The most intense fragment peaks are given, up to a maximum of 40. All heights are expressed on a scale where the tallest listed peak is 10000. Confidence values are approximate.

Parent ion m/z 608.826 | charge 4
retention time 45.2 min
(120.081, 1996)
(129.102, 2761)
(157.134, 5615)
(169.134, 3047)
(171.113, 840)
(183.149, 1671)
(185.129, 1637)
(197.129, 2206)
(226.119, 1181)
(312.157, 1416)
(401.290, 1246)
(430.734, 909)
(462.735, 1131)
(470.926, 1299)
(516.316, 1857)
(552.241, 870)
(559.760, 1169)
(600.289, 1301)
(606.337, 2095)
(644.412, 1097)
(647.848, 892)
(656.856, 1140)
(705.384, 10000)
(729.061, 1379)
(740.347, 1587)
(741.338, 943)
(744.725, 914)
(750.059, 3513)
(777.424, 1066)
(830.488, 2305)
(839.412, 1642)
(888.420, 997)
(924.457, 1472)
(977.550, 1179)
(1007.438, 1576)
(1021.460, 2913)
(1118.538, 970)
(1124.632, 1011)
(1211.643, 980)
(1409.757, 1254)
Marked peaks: 401.290: y3; 516.316: y4; 644.412: y5; 830.488: y6; 977.550: y7; 1124.632: y8; 1211.643: y9; 606.337: y9++; 656.856: y10++; 1409.757: y11; 705.384: y11++; 750.059: y18+++; 185.129: b2; 777.424: b7; 924.457: b8; 462.735: b8++; 647.848: y10-H2O++; 157.134: a2; 169.134: internal VP-CO; 197.129: internal VP; 120.081: Imm-F
Putative peptide: AILDHNLM(ox)VPTSFFWKDLLR
Match probability: 99%
Mods: oxidation on M8
Elemental formula: C114H174N28O29S
Calculated mass: 2431.2722 Da
Backbone bonds with an ion: 12 of 19
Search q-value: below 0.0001
From protein: Peptidase S10 serine carboxypeptidase (Celly_3262, F0RF63)
Protein's organism: Cellulophaga lytica
Measured neutral mass: 2431.275 Da
Order not fixed by the main ion series: A1-I2, L3-L7, L18-R20

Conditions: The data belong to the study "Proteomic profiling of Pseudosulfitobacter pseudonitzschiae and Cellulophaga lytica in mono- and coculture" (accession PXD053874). The study covers Cellulophaga lytica and Pseudosulfitobacter pseudonitzschiae. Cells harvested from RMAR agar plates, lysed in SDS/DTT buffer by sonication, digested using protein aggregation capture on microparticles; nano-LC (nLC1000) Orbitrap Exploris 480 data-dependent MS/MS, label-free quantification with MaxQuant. Recorded for this sample: material: cells from agar colonies; medium: RMAR agar (1.2% agar). Proteolysis was carried out with trypsin. Spectra from Orbitrap Exploris 480, fragmentation method HCD.